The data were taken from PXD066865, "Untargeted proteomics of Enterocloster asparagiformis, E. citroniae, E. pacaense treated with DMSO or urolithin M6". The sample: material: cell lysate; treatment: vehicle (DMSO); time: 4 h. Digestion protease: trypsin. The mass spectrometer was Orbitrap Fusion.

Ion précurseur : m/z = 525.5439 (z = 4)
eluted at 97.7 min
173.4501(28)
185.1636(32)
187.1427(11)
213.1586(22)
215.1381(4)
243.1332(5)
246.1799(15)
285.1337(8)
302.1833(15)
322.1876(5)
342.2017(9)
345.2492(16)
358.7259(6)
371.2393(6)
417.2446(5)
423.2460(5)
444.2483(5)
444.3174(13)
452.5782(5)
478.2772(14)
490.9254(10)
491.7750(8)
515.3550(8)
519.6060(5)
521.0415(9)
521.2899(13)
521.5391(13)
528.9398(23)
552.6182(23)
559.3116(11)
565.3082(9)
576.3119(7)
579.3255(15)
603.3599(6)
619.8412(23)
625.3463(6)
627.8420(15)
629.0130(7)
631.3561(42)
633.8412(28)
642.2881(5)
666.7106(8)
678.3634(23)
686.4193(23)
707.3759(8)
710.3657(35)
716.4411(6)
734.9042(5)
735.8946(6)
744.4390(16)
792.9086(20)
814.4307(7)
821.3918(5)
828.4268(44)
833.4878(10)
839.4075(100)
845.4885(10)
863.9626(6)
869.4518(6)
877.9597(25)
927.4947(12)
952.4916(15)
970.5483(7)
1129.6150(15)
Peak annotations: 246.1799 (y2 +VK) | 345.2492 (y3 +V) | 444.3174 (y4 +V) | 515.3550 (y5 +A) | 686.4193 (y7 +GN) | 833.4878 (y8 +F) | 417.2446 (y8^2) | 970.5483 (y9 +H) | 559.3116 (y10^2 +F) | 627.8420 (y11^2 +H) | 678.3634 (y12^2 +T) | 452.5782 (y12^3) | 734.9042 (y13^2 +I) | 629.0130 (y16^3 +RPY) | 666.7106 (y17^3 +L) | 215.1381 (b2 +TL) | 371.2393 (b3 +R) | 631.3561 (b5 +PY) | 744.4390 (b6 +I) | 845.4885 (b7 +T) | 423.2460 (b7^2) | 491.7750 (b8^2 +H) | 1129.6150 (b9 +F) | 565.3082 (b9^2) | 633.8412 (b10^2 +H) | 707.3759 (b11^2 +F) | 490.9254 (b12^3 +G) | 792.9086 (b13^2 +N) | 528.9398 (b13^3) | 828.4268 (b14^2 +A) | 552.6182 (b14^3) | 877.9597 (b15^2 +V) | 927.4947 (b16^2 +V) | 869.4518 (b15-NH3^2) | 187.1427 (a2) | 603.3599 (a5) | 716.4411 (a6) | 521.0415 (precursor-H2O^4) | 521.2899 (precursor-NH3^4) | 285.1337 (internal HF) | 521.5391 (precursor-NH3^4 isotope)
Sequences that fit:
- TLRPYITHFHFGNAVVVK (firm, 99%)
Theoretical neutral mass: 2098.1476 Da; Intensity explained: 60%; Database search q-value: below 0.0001; Observed mass: 2098.146 Da; Order not shown by the fragments: P4-Y5, V17-K18